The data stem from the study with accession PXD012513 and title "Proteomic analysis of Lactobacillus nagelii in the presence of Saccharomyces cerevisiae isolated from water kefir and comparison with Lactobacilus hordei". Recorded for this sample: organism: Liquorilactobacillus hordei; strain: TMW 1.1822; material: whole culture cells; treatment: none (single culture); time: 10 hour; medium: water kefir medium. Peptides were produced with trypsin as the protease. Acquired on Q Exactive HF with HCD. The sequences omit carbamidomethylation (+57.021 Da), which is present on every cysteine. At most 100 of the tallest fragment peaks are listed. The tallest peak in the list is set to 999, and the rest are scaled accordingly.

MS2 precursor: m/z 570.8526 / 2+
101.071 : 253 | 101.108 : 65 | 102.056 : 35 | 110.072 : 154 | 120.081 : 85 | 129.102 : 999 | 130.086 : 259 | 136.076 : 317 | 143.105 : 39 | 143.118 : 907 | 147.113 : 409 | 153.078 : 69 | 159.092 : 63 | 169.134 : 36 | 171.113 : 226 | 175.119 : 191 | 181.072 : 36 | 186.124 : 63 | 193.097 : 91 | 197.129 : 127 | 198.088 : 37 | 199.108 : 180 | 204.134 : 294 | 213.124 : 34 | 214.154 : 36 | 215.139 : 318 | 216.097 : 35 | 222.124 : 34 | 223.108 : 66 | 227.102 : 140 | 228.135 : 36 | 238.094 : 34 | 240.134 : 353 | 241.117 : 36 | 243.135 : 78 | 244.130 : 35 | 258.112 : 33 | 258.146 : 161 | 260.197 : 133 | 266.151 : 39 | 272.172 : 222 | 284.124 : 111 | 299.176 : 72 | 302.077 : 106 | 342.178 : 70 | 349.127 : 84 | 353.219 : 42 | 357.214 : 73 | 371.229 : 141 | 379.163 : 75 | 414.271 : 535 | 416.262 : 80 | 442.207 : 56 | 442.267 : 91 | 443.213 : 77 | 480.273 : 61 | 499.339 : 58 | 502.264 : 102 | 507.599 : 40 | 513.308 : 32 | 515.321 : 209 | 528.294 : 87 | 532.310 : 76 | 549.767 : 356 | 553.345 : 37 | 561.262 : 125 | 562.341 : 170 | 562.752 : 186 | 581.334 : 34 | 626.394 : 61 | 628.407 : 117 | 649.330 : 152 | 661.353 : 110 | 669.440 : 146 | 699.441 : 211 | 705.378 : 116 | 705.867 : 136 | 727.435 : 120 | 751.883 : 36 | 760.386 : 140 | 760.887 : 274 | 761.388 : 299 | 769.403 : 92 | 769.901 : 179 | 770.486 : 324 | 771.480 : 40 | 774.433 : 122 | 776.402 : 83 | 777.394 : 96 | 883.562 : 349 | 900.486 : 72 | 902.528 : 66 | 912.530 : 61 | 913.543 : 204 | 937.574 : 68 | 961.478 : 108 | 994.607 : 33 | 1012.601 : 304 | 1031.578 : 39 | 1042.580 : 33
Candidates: {"KEIAAITPIGK": "secure"}
Modified residues: none | Theoretical neutral mass: 1139.6914 Da | Precursor error: -0.7 ppm | Share of listed intensity explained: 39% | Cleavages seen: 9 of 10 | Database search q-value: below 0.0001 | Source protein: Probable phosphoketolase (BSQ49_05445, A0A3Q8CC37) | Observed mass: 1139.691 Da | Residues whose order the peaks leave open: P8-I9
Marked peaks: 147.11: y1 | 204.13: y2 | 414.27: y4 | 515.32: y5 | 628.41: y6 | 699.44: y7 | 770.49: y8 | 883.56: y9 | 1012.60: y10 | 258.15: b2 | 371.23: b3 | 442.27: b4 | 513.31: b5 | 626.39: b6 | 727.44: b7 | 937.57: b9 | 994.61: b10 | 129.10: y1-H2O | 130.09: y1-NH3 | 186.12: y2-H2O | 240.13: b2-H2O | 241.12: b2-NH3 | 353.22: b3-H2O | 101.11: a1 | 562.34: parent-NH3(2+) | 357.21: int. AAIT | 102.06: immonium E
Probable second peptide in the scan: AVQSYQEKIENGTIK [z=3] - 171.11: b2 | 260.20: y2 | 532.31: y5 | 661.35: y6 | 774.43: y7 | 902.53: y8 | 1031.58: y9